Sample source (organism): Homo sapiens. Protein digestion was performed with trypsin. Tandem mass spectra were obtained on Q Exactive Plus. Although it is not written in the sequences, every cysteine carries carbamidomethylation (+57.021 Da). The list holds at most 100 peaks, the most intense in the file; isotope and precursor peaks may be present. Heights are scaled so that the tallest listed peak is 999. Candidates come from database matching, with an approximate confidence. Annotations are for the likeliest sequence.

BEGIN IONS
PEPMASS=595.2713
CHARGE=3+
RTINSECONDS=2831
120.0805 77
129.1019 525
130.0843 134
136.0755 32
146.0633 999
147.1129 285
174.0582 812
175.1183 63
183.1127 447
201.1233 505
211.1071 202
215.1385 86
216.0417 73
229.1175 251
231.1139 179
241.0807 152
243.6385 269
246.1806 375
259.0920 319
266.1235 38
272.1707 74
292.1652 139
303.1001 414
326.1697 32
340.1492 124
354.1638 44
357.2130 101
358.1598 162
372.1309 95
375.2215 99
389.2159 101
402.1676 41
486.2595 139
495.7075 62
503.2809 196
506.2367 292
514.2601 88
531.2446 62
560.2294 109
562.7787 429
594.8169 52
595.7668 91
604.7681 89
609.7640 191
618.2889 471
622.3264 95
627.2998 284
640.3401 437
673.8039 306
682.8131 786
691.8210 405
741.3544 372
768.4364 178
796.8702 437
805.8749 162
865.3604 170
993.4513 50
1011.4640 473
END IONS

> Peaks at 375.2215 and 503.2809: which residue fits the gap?
Delta = 128.0594; match: glutamine (Q) (residue mass 128.0586).

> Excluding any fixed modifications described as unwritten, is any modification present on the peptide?
Yes, modified as follows: acetylation on the N-terminus and phosphorylation on Y7.

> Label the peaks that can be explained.
m/z 147.1129: y1
m/z 246.1806: y2
m/z 375.2215: y3
m/z 503.2809: y4
m/z 640.3401: y5
m/z 768.4364: y6
m/z 1011.4640: y7
m/z 506.2367: y7++
m/z 562.7787: y8++
m/z 627.2998: y9++
m/z 691.8210: y10++
m/z 741.3544: y11++
m/z 805.8749: y12++
m/z 174.0582: b1
m/z 303.1001: b2
m/z 402.1676: b3
m/z 129.1019: y1-H2O
m/z 130.0843: y1-NH3
m/z 357.2130: y3-H2O
m/z 486.2595: y4-NH3
m/z 622.3264: y5-H2O
m/z 993.4513: y7-H2O
m/z 618.2889: y9-H2O++
m/z 682.8131: y10-H2O++
m/z 796.8702: y12-H2O++
m/z 146.0633: a1
m/z 201.1233: internal EV-CO
m/z 211.1071: internal EV-H2O
m/z 229.1175: internal EV
m/z 241.0807: internal EE-H2O
m/z 259.0920: internal EE
m/z 266.1235: internal HQ
m/z 340.1492: internal EVE-H2O
m/z 358.1598: internal EVE
m/z 372.1309: internal Y(ph)K
m/z 136.0755: Y immonium
m/z 216.0417: Y(ph) immonium

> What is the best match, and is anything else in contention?
(ac)-MEVEEIY(ph)KHQEVK
Confidence: high
Lower-ranked matches: n/a

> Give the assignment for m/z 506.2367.
Ion: y7++. m/z: 506.2367. Corresponds to the last 7 residues (YKHQEVK), charge 2+.

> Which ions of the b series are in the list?
b1, b2 and b3.

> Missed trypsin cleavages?
Yes: after K8 (1 in all).

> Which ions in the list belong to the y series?
y1, y2, y3, y4, y5, y6, y7, y8, y9, y10, y11 and y12.